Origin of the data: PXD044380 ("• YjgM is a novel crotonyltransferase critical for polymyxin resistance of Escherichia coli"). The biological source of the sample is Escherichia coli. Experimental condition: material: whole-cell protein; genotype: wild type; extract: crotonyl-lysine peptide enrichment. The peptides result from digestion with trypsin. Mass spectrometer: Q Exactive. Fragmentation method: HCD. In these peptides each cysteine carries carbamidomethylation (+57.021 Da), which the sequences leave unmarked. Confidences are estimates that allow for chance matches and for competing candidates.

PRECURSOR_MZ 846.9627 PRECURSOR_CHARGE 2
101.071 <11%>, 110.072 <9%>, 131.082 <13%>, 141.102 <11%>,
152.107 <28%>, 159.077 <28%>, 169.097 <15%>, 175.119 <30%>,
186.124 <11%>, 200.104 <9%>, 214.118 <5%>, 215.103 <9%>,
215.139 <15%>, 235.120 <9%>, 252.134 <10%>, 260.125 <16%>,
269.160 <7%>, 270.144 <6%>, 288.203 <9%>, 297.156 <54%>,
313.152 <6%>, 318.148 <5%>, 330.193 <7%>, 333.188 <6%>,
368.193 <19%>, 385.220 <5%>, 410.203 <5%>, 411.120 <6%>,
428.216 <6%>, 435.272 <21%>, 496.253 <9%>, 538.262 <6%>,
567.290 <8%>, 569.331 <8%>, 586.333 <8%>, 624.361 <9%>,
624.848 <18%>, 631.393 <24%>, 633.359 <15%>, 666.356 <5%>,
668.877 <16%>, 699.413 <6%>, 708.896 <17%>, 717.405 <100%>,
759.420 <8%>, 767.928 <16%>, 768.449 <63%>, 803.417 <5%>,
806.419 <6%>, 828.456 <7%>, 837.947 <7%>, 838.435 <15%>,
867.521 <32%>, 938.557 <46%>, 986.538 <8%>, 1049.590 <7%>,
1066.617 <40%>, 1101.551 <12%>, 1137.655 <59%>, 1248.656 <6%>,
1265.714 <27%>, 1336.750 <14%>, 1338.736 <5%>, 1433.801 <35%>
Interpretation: SATPAQAQAVHK[+68.0262]FIR, 99%
Formula: C76H121N23O21
Precursor mass error: +0.1 ppm
Explained intensity: 79%
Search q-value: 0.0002
Protein's organism: Escherichia coli
Observed mass: 1691.911 Da
Order not fixed by the main ion series: S1-A2
Assignments:
* 175.119 = y1
* 288.203 = y2
* 435.272 = y3
* 631.393 = y4
* 768.449 = y5
* 867.521 = y6
* 938.557 = y7
* 1066.617 = y8
* 1137.655 = y9
* 569.331 = y9^2+
* 1265.714 = y10
* 633.359 = y10^2+
* 1336.750 = y11
* 668.877 = y11^2+
* 1433.801 = y12
* 717.405 = y12^2+
* 767.928 = y13^2+
* 159.077 = b2
* 260.125 = b3
* 428.216 = b5
* 1049.590 = y8-NH3
* 624.848 = y10-NH3^2+
* 708.896 = y12-NH3^2+
* 759.420 = y13-NH3^2+
* 410.203 = b5-H2O
* 538.262 = b6-H2O
* 131.082 = a2
* 141.102 = internal PA-CO
* 169.097 = internal PA
* 200.104 = internal AQ
* 252.134 = internal ATP-H2O
* 270.144 = internal ATP
* 297.156 = internal PAQ
* 368.193 = internal PAQA
* 496.253 = internal PAQAQ
* 567.290 = internal PAQAQA
* 101.071 = immonium Q
* 110.072 = immonium H